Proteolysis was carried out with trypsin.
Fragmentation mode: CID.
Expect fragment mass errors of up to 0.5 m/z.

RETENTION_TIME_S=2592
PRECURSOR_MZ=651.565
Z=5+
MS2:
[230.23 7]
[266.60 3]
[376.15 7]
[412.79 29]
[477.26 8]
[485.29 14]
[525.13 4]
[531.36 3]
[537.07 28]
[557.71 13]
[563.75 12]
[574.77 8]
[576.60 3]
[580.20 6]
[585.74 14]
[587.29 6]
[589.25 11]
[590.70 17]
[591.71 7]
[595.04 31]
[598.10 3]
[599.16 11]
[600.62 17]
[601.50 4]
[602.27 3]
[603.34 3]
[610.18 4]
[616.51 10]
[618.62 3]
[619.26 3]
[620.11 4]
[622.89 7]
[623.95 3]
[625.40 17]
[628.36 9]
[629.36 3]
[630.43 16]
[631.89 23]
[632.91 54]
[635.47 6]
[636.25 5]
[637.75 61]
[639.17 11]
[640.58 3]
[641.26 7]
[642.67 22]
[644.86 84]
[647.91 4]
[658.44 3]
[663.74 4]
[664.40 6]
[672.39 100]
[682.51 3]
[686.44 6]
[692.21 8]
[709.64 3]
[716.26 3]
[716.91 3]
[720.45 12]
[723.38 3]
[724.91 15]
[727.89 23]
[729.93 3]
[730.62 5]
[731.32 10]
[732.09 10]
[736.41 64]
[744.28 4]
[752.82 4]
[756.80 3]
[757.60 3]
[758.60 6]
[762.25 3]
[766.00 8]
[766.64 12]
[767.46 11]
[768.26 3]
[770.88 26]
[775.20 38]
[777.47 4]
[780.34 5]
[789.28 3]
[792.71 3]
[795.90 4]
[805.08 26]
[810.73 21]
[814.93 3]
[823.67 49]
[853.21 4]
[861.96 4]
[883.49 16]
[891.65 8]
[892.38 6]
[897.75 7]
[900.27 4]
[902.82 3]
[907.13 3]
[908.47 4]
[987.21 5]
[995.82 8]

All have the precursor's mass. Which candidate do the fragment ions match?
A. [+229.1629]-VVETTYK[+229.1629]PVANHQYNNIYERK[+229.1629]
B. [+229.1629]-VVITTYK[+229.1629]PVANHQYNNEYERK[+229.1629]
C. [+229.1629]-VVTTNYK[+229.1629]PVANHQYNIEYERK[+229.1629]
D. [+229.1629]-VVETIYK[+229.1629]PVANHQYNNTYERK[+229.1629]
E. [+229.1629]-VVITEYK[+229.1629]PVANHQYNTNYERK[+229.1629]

Select C ([+229.1629]-VVTTNYK[+229.1629]PVANHQYNIEYERK[+229.1629]).

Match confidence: 0.99
Labelled peaks:
ion	m/z
y_8(2+)	672.39
y_9(2+)	736.41
b_13(3+)	637.75
b_7(2+)	632.91
b_11(2+)	823.67
b_12(3+)	595.04
y_4(2+)	412.79
y_10(3+)	537.07
y_10(2+)	805.08
y_13(3+) or b_13-H2O(3+)	631.89
b_4	630.43
b_10(2+)	766.64
b_14(3+)	692.21
y_14(2+)	995.82
y_5(2+)	477.26